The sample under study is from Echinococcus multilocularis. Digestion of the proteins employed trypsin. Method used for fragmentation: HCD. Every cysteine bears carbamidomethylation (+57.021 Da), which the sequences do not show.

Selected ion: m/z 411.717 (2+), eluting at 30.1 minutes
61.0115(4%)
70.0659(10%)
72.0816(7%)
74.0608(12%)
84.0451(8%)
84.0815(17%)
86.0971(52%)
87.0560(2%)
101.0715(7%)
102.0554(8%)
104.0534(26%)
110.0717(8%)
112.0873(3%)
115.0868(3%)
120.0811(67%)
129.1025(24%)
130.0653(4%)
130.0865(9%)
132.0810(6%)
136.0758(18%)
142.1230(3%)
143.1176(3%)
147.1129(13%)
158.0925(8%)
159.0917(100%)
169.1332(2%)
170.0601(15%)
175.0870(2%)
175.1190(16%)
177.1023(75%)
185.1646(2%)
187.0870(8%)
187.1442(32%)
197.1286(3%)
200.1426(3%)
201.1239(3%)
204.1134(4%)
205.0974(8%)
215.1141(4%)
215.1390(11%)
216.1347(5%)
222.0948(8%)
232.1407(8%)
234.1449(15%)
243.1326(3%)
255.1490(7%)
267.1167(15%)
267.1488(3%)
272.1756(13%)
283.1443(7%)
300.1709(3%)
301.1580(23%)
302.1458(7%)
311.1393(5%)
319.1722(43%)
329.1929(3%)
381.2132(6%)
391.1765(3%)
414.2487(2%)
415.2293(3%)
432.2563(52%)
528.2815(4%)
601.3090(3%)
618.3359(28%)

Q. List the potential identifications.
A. GFWLSGR
Conf.: 0.99

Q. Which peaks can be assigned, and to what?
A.
* 159.0917 = immonium W
* 177.1023 = a_2
* 120.0811 = immonium F
* 86.0971 = immonium L/I
* 432.2563 = y_4
* 319.1722 = y_3
* 618.3359 = y_5
* 175.1190 = y_1
* 272.1756 = int. WL-CO
* 205.0974 = b_2
* 158.0925 = y_1-NH3
* 187.0870 = b_2-H2O
* 232.1407 = y_2
* 302.1458 = y_3-NH3
* 215.1141 = y_2-NH3
* 112.0873 = immonium R-NH3
* 300.1709 = int. WL
* 415.2293 = y_4-NH3
* 601.3090 = y_5-NH3
* 391.1765 = b_3
* 201.1239 = int. LS
* 414.2487 = y_4-H2O

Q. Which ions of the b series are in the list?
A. b2 and b3.

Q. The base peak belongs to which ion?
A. m/z 159.0917 is due to immonium W, that is, the immonium ion of tryptophan.

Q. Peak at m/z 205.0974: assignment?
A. m/z 205.0974 is b_2: the first 2 residues (GF), charge 1+.

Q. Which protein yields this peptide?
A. Enoyl-[acyl-carrier-protein] reductase, mitochondrial (EmuJ_000727100, A0A068Y8Y4), residues 288 to 294.